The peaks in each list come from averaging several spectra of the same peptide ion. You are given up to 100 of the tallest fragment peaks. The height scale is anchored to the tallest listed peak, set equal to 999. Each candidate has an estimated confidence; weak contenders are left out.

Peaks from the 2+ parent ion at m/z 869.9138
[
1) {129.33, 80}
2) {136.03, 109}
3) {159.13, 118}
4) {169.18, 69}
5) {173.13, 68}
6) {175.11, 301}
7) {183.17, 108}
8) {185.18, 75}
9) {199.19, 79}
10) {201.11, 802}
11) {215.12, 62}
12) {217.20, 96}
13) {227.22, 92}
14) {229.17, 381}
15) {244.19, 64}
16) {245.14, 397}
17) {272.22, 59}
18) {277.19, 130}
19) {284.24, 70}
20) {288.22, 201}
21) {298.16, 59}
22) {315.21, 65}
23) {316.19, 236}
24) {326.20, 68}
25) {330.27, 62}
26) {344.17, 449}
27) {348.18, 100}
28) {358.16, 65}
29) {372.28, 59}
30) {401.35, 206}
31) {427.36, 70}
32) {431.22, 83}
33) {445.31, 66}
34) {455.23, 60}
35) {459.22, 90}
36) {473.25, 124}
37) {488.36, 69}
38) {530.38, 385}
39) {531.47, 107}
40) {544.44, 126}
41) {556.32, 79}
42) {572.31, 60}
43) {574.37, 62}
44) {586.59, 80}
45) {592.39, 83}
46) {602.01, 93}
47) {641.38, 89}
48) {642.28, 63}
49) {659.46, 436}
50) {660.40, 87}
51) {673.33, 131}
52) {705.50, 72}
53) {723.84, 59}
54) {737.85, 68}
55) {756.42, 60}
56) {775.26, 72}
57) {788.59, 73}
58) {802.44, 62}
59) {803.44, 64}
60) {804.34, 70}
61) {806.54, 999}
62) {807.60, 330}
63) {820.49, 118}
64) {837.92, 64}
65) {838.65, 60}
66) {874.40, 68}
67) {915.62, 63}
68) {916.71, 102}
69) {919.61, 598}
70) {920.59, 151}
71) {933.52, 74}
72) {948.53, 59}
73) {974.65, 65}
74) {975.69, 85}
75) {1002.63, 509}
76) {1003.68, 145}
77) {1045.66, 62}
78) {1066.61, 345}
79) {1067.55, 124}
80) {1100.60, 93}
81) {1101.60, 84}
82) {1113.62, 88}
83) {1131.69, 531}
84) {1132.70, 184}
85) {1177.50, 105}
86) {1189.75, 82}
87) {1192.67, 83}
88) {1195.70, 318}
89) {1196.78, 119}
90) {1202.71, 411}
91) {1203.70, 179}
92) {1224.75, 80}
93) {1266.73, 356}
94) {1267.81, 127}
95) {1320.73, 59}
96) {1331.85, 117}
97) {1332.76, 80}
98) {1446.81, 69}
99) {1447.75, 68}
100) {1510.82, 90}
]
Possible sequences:
* DLDEAEM[Oxidation]IFEELLR (0.99)
Modifications: oxidation on M7
Monoisotopic mass: 1737.8131 Da
Explained intensity: 54%
Bonds covered: 12 of 13
Order not fixed by the main ion series: D1-L2
Labelled peaks: y1 175.11, y2 288.22, y3 401.35, y4 530.38, y5 659.46, y6 806.54, y7 919.61, y8 1066.61, y9 1195.70, y10 1266.73, y12 1510.82, b2 229.17, b3 344.17, b4 473.25, b5 544.44, b6 673.33, b7 820.49, b8 933.52, y5-H2O 641.38, b3-H2O 326.20, b4-H2O 455.23, b7-H2O 802.44, b11-H2O 1320.73, a2 201.11, a3 316.19, a4 445.31, y4+i 531.47, y5+i 660.40, y6+i 807.60, y7+i 920.59, y8+i 1067.55, y9+i 1196.78, y10+i 1267.81

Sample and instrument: The biological material was derived from Zea mays. Precursor fragmentation: HCD. Low-resolution MS/MS; allow 0.5 m/z on fragment masses.